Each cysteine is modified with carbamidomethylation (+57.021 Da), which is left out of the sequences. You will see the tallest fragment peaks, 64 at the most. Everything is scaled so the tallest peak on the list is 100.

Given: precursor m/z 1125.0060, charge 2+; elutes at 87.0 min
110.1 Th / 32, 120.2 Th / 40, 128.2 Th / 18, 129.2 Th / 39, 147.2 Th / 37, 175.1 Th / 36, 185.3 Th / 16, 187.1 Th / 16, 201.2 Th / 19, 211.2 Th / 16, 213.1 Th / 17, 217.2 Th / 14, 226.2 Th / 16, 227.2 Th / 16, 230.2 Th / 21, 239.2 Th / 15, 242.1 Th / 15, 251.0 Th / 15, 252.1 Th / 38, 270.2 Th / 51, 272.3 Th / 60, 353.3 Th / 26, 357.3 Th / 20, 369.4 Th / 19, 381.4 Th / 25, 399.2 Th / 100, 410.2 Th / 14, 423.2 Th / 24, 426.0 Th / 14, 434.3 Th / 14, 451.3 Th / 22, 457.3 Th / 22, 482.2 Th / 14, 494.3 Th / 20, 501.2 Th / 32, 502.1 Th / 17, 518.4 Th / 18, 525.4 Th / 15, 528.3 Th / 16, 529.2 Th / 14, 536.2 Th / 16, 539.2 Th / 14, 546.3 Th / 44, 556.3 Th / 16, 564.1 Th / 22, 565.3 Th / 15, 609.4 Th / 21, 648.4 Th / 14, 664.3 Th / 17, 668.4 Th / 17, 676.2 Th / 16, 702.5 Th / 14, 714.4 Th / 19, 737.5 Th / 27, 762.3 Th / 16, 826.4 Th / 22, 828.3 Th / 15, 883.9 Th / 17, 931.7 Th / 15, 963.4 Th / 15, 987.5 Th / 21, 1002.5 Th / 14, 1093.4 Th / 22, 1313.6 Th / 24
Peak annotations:
147.2 → y1
423.2 → y3
494.3 → y4
609.4 → y5
737.5 → y6
987.5 → y8
1313.6 → y11
270.2 → b2
399.2 → b3
546.3 → b4
129.2 → y1-18
252.1 → b2-18
528.3 → b4-18
128.2 → a1
242.1 → a2
518.4 → a4
120.2 → Imm-F
Possible sequences:
  [Acetyl]-INEFFDQPTQSYQDAFEK (prob. 0.85)
  something else (prob. 0.15)
Modified residues: acetylation on the N-terminus | Intensity explained: 38% | Cleavages seen: 10 of 17 | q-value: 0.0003 | Order taken from the database: I1-N2, F5-Q7, P8-Q10, S11-Y12, F16-E17

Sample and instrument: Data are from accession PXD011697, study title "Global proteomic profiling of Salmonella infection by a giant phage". The sample was obtained from Salmonella phage SPN3US. Recorded for this sample: material: cells; medium: M9CA medium with glucose. Protease: trypsin. The instrument in this experiment was Orbitrap Fusion Lumos. Expect fragment mass errors of up to 0.5 m/z.